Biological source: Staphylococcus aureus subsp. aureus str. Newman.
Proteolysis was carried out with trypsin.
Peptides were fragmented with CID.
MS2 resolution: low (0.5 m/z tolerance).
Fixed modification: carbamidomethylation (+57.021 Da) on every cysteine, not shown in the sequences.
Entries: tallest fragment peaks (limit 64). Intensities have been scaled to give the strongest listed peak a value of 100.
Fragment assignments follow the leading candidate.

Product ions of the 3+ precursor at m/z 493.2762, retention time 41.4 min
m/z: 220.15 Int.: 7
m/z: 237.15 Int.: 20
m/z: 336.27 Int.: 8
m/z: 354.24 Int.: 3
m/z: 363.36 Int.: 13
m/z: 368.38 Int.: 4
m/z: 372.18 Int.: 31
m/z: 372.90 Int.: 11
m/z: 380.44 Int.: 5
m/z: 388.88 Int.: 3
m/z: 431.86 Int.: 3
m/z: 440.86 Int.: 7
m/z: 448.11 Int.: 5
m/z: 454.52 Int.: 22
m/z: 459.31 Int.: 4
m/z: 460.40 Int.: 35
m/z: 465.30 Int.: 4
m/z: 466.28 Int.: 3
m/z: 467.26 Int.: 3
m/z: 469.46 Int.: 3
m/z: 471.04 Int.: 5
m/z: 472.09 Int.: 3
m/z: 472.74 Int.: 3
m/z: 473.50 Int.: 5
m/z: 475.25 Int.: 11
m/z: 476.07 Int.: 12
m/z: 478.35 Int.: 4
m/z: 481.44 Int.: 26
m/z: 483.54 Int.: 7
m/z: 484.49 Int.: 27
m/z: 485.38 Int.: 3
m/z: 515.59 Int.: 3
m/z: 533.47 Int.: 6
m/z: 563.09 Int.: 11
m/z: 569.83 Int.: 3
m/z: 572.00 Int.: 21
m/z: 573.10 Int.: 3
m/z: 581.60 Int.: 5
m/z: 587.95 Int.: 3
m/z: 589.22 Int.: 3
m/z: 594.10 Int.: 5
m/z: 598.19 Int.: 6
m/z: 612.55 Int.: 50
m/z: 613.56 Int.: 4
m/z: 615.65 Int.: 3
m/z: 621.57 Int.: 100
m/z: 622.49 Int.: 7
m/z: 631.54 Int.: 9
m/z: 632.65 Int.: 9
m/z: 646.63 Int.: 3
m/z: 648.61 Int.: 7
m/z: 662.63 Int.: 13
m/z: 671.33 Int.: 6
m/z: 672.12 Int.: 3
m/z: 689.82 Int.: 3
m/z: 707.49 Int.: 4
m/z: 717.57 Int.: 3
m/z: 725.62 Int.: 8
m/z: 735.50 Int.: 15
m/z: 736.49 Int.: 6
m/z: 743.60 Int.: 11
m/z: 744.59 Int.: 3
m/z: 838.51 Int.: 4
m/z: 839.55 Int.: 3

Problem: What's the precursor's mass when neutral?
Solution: It is 1476.807 Da, since (m/z − 1.00728) × 3 gives that value.

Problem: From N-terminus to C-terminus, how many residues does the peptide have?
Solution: The peptide is 12 residues long.

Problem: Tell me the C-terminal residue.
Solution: Lysine, K.

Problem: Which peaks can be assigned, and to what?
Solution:
- y4, 533.47
- y5 +L, 646.63
- y6 +P, 743.60
- y6++, 372.18
- y7++ +H, 440.86
- y9++ +FD, 572.00
- y10++ +V, 621.57
- y11+++ +H, 460.40
- b2 +VH, 237.15
- b3 +V, 336.27
- b6 +FDH, 735.50
- b11++, 662.63
- y9-H2O++, 563.09
- y10-H2O++, 612.55
- b6 M+1, 736.49
- y6 M+1, 744.59

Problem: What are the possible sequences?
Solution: VHVFDHPLIQHK(+8) (very strong)

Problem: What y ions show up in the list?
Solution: y4, y5, y6, y7, y9, y10 and y11.